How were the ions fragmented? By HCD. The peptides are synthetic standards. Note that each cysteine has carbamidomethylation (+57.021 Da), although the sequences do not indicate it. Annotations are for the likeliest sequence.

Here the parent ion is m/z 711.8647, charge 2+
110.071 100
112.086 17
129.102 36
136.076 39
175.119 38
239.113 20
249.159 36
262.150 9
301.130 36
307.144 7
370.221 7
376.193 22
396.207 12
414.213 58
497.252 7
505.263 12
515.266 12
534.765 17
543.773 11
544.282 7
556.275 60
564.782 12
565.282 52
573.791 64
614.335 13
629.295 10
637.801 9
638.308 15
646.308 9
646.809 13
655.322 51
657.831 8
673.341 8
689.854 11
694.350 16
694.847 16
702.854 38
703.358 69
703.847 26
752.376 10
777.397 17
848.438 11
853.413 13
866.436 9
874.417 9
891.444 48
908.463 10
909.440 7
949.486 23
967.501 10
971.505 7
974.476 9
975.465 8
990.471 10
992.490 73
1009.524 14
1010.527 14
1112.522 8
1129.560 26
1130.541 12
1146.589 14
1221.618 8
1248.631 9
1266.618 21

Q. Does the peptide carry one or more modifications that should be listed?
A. No.

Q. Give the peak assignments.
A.
175.12: y1
262.15: y2
376.19: y3
908.46: y7
1009.52: y8
505.26: y8++
1146.59: y9
573.79: y9++
655.32: y10++
414.21: b3
515.27: b4
629.30: b5
891.44: b7
1248.63: b10
614.34: y5-NH3
777.40: y6-NH3
992.49: y8-NH3
1129.56: y9-NH3
564.78: y9-H2O++
565.28: y9-NH3++
646.31: y10-H2O++
646.81: y10-NH3++
396.21: b3-H2O
497.25: b4-H2O
874.42: b7-NH3
249.16: a2
702.85: precursor-H2O++
703.36: precursor-NH3++
239.11: internal HT
301.13: internal YH
370.22: internal VRN
110.07: immonium H
112.09: immonium R-NH3
136.08: immonium Y
1010.53: y8 isotope

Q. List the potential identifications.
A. {"IYHTNYVRNSR": 0.99}

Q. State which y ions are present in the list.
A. y1, y2, y3, y7, y8, y9 and y10.

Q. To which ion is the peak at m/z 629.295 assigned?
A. At m/z 629.295: b5, corresponding to the first 5 residues (IYHTN), charge 1+.